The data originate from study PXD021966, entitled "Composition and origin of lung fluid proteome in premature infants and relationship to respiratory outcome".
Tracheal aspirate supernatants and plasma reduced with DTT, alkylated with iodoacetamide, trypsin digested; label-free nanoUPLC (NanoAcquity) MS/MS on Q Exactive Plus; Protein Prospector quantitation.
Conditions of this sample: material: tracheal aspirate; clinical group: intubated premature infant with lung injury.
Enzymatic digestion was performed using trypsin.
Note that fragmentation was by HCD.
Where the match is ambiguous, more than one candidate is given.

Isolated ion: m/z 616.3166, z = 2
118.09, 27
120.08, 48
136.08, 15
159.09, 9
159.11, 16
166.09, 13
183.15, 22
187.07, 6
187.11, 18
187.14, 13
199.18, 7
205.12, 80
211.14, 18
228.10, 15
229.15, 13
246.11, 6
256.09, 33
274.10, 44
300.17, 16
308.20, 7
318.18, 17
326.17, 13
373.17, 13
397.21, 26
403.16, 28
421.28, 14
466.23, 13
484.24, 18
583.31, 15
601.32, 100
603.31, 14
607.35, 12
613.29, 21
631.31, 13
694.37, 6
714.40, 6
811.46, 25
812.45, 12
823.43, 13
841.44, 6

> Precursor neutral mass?
Using (m/z − 1.00728) × 2, the mass is 1230.619 Da.

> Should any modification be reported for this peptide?
No, there is none to report.

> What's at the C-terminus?
V, valine.

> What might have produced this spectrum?
DGTFPLPIGESV (confident)

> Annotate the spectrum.
118.09 is y1 | 205.12 is y2 | 601.32 is y6 | 714.40 is y7 | 811.46 is y8 | 274.10 is b3 | 631.31 is b6 | 841.44 is b8 | 187.11 is y2-H2O | 373.17 is y4-H2O | 583.31 is y6-H2O | 256.09 is b3-H2O | 403.16 is b4-H2O | 613.29 is b6-H2O | 823.43 is b8-H2O | 246.11 is a3 | 603.31 is a6 | 183.15 is PL-CO internal | 187.07 is GE internal | 211.14 is PL internal | 308.20 is PLP internal | 397.21 is PIGE internal | 421.28 is PLPI internal | 484.24 is PIGES internal | 120.08 is Imm-F

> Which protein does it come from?
Intercellular adhesion molecule 1 (ICAM1, P05362), residues 434 to 445.

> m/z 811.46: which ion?
m/z 811.46: y8, the last 8 residues (PLPIGESV), charge 1+.

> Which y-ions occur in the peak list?
y1, y2, y6, y7 and y8.